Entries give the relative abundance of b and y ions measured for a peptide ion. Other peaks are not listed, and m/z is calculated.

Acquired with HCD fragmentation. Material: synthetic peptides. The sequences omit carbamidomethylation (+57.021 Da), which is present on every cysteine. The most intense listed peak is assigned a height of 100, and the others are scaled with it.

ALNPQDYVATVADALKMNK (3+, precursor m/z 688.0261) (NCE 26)
mass: 147.11 ab: 1 ann: y1+
mass: 185.13 ab: 20 ann: b2+
mass: 261.16 ab: 2 ann: y2+
mass: 299.17 ab: 17 ann: b3+
mass: 392.20 ab: 2 ann: y3+
mass: 445.74 ab: 1 ann: y8++
mass: 495.28 ab: 1 ann: y9++
mass: 520.29 ab: 1 ann: y4+
mass: 581.32 ab: 5 ann: y11++
mass: 630.85 ab: 2 ann: y12++
mass: 704.41 ab: 2 ann: y6+
mass: 712.38 ab: 4 ann: y13++
mass: 769.90 ab: 6 ann: y14++
mass: 802.37 ab: 1 ann: b7+
mass: 819.44 ab: 3 ann: y7+
mass: 833.93 ab: 5 ann: y15++
mass: 882.45 ab: 100 ann: y16++
mass: 890.48 ab: 6 ann: y8+
mass: 901.46 ab: 1 ann: b17++
mass: 939.47 ab: 31 ann: y17++
mass: 1090.59 ab: 2 ann: y10+
mass: 1161.63 ab: 4 ann: y11+

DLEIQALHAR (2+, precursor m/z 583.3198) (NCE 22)
mass: 175.12 ab: 12 ann: y1+
mass: 229.12 ab: 45 ann: b2+
mass: 246.16 ab: 24 ann: y2+
mass: 348.20 ab: 5 ann: y6++
mass: 358.16 ab: 97 ann: b3+
mass: 383.21 ab: 47 ann: y3+
mass: 404.74 ab: 48 ann: y7++
mass: 469.26 ab: 60 ann: y8++
mass: 471.24 ab: 34 ann: b4+
mass: 496.30 ab: 29 ann: y4+
mass: 525.81 ab: 27 ann: y9++
mass: 567.34 ab: 60 ann: y5+
mass: 599.30 ab: 9 ann: b5+
mass: 670.34 ab: 22 ann: b6+
mass: 695.39 ab: 100 ann: y6+
mass: 783.42 ab: 11 ann: b7+
mass: 808.48 ab: 51 ann: y7+
mass: 920.48 ab: 15 ann: b8+
mass: 937.52 ab: 26 ann: y8+
mass: 991.52 ab: 10 ann: b9+

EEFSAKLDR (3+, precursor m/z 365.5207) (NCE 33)
mass: 175.12 ab: 85 ann: y1+
mass: 266.17 ab: 24 ann: y4++
mass: 290.15 ab: 23 ann: y2+
mass: 301.68 ab: 23 ann: y5++
mass: 345.20 ab: 56 ann: y6++
mass: 403.23 ab: 100 ann: y3+
mass: 418.73 ab: 15 ann: y7++
mass: 531.32 ab: 59 ann: y4+
mass: 602.36 ab: 40 ann: y5+
mass: 689.39 ab: 40 ann: y6+

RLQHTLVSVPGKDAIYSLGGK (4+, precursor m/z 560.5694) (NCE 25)
mass: 147.11 ab: 6 ann: y1+
mass: 204.13 ab: 4 ann: y2+
mass: 261.16 ab: 10 ann: y3+
mass: 268.16 ab: 15 ann: b4++
mass: 312.67 ab: 3 ann: y6++
mass: 318.68 ab: 67 ann: b5++
mass: 374.24 ab: 6 ann: y4+
mass: 375.22 ab: 60 ann: b6++
mass: 398.25 ab: 7 ann: b3+
mass: 402.56 ab: 3 ann: y12+++
mass: 424.76 ab: 47 ann: b7++
mass: 435.58 ab: 2 ann: y13+++
mass: 439.60 ab: 4 ann: b12+++
mass: 461.27 ab: 14 ann: y5+
mass: 468.27 ab: 31 ann: b8++
mass: 477.94 ab: 21 ann: b13+++
mass: 501.62 ab: 25 ann: b14+++
mass: 517.81 ab: 16 ann: b9++
mass: 526.29 ab: 3 ann: y10++
mass: 535.31 ab: 24 ann: y16+++
mass: 535.31 ab: 24 ann: b4+
mass: 539.31 ab: 11 ann: b15+++
mass: 554.80 ab: 2 ann: y11++
mass: 568.99 ab: 4 ann: y17+++
mass: 594.85 ab: 13 ann: b11++
mass: 603.33 ab: 100 ann: y12++
mass: 624.34 ab: 50 ann: y6+
mass: 636.36 ab: 8 ann: b5+
mass: 652.86 ab: 8 ann: y13++
mass: 658.89 ab: 3 ann: b12++
mass: 696.38 ab: 44 ann: y14++
mass: 737.42 ab: 18 ann: y7+
mass: 745.91 ab: 62 ann: y15++
mass: 749.44 ab: 5 ann: b6+
mass: 751.93 ab: 11 ann: b14++
mass: 802.46 ab: 32 ann: y16++
mass: 808.46 ab: 18 ann: y8+
mass: 808.47 ab: 18 ann: b15++
mass: 852.98 ab: 7 ann: y17++
mass: 923.48 ab: 23 ann: y9+
mass: 1034.61 ab: 7 ann: b9+
mass: 1205.65 ab: 6 ann: y12+

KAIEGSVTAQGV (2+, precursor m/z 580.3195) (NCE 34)
mass: 118.09 ab: 44 ann: y1+
mass: 175.11 ab: 100 ann: y2+
mass: 200.14 ab: 6 ann: b2+
mass: 303.17 ab: 25 ann: y3+
mass: 313.22 ab: 21 ann: b3+
mass: 343.20 ab: 2 ann: b7++
mass: 374.20 ab: 5 ann: y4+
mass: 393.72 ab: 17 ann: b8++
mass: 429.24 ab: 6 ann: b9++
mass: 442.27 ab: 18 ann: b4+
mass: 475.25 ab: 5 ann: y5+
mass: 493.27 ab: 1 ann: b10++
mass: 499.29 ab: 9 ann: b5+
mass: 521.78 ab: 14 ann: b11++
mass: 586.32 ab: 30 ann: b6+
mass: 685.39 ab: 58 ann: b7+
mass: 786.44 ab: 63 ann: b8+
mass: 857.47 ab: 56 ann: b9+
mass: 985.53 ab: 29 ann: b10+
mass: 1042.55 ab: 11 ann: b11+

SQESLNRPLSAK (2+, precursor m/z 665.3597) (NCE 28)
mass: 147.11 ab: 38 ann: y1+
mass: 216.10 ab: 78 ann: b2+
mass: 218.15 ab: 22 ann: y2+
mass: 305.18 ab: 22 ann: y3+
mass: 345.14 ab: 21 ann: b3+
mass: 493.29 ab: 11 ann: y9++
mass: 515.32 ab: 22 ann: y5+
mass: 557.81 ab: 26 ann: y10++
mass: 671.42 ab: 13 ann: y6+
mass: 785.46 ab: 40 ann: y7+
mass: 815.40 ab: 30 ann: b7+
mass: 898.55 ab: 28 ann: y8+
mass: 985.58 ab: 62 ann: y9+
mass: 1112.57 ab: 13 ann: b10+
mass: 1114.62 ab: 100 ann: y10+
mass: 1183.61 ab: 48 ann: b11+

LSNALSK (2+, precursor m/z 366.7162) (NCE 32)
mass: 147.11 ab: 17 ann: y1+
mass: 201.12 ab: 20 ann: b2+
mass: 234.14 ab: 75 ann: y2+
mass: 310.17 ab: 1 ann: y6++
mass: 315.17 ab: 2 ann: b3+
mass: 347.23 ab: 34 ann: y3+
mass: 386.20 ab: 15 ann: b4+
mass: 418.27 ab: 23 ann: y4+
mass: 532.31 ab: 33 ann: y5+
mass: 619.34 ab: 100 ann: y6+

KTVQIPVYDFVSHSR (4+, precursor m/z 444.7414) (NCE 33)
mass: 175.12 ab: 44 ann: y1+
mass: 200.11 ab: 6 ann: y3++
mass: 229.14 ab: 13 ann: b4++
mass: 230.15 ab: 7 ann: b2+
mass: 243.62 ab: 11 ann: y4++
mass: 262.15 ab: 23 ann: y2+
mass: 293.16 ab: 6 ann: y5++
mass: 329.22 ab: 14 ann: b3+
mass: 334.21 ab: 3 ann: b6++
mass: 337.49 ab: 1 ann: y8+++
mass: 366.69 ab: 17 ann: y6++
mass: 399.21 ab: 24 ann: y3+
mass: 402.87 ab: 23 ann: y10+++
mass: 424.21 ab: 14 ann: y7++
mass: 457.28 ab: 66 ann: b4+
mass: 486.24 ab: 100 ann: y4+
mass: 505.74 ab: 46 ann: y8++
mass: 555.27 ab: 14 ann: y9++
mass: 570.36 ab: 54 ann: b5+
mass: 585.31 ab: 46 ann: y5+
mass: 603.80 ab: 36 ann: y10++
mass: 732.38 ab: 46 ann: y6+
mass: 766.48 ab: 4 ann: b7+
mass: 847.41 ab: 44 ann: y7+
mass: 1010.47 ab: 54 ann: y8+
mass: 1109.54 ab: 11 ann: y9+

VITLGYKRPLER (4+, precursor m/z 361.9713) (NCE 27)
mass: 175.12 ab: 6 ann: y1+
mass: 213.16 ab: 2 ann: b2+
mass: 257.65 ab: 1 ann: y4++
mass: 304.16 ab: 1 ann: y2+
mass: 314.21 ab: 1 ann: b3+
mass: 321.19 ab: 1 ann: y7+++
mass: 335.70 ab: 1 ann: y5++
mass: 340.20 ab: 3 ann: y8+++
mass: 377.89 ab: 10 ann: y9+++
mass: 399.75 ab: 4 ann: y6++
mass: 411.58 ab: 16 ann: y10+++
mass: 417.25 ab: 1 ann: y3+
mass: 449.27 ab: 7 ann: y11+++
mass: 481.28 ab: 6 ann: y7++
mass: 509.79 ab: 100 ann: y8++
mass: 514.30 ab: 4 ann: y4+
mass: 566.34 ab: 57 ann: y9++
mass: 616.86 ab: 55 ann: y10++
mass: 670.40 ab: 1 ann: y5+
mass: 1018.58 ab: 1 ann: y8+